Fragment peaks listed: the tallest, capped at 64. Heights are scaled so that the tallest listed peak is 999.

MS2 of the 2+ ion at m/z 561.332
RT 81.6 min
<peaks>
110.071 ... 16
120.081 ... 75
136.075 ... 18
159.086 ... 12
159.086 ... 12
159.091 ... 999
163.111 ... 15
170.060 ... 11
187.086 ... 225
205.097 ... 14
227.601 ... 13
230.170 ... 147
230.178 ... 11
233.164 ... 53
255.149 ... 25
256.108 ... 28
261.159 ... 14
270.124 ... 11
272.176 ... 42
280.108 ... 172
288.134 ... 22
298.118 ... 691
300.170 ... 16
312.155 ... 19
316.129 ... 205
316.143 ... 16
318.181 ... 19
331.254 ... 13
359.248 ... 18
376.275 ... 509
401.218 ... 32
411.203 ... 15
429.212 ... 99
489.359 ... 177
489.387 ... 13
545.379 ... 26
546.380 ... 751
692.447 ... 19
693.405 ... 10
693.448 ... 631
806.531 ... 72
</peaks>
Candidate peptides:
1) (+42.01)-SWLFGIK(+229.16): firm, 99%
Modified residues: acetylation on the N-terminus and a TMT 6/10/11-plex tag on K7; Chemical formula: C53[13C]4H85N10[15N]O12; Calculated monoisotopic mass: 1120.6484 Da; Bonds covered: 5 of 6; Order not fixed by the main ion series: S1-W2
Fragment annotation: Imm-W (159.091), y3 (546.380), b2-18 (298.118), y4 (693.448), y1 (376.275), b2 (316.129), y2 (489.359), whole tag (230.170), b3 (429.212), Imm-F (120.081), y5 (806.531), int(LF-28) (233.164), int(WL-28) (272.176), a3 (401.218), a2 (288.134), int(LFG) (318.181), y1-17 (359.248), int(WL) (300.170), b3-18 (411.203), int(FG) (205.097), int(LF) (261.159)

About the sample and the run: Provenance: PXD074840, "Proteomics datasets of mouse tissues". The sample material stems from Mus musculus. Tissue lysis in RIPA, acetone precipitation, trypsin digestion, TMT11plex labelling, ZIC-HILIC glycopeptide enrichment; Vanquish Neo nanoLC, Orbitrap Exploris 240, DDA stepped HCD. Sample details: strain: C57BL/6N; sex: male and female mixed in TMT set. Proteins were proteolysed with trypsin. Tandem mass spectra were obtained on Orbitrap Exploris 240 by means of HCD fragmentation.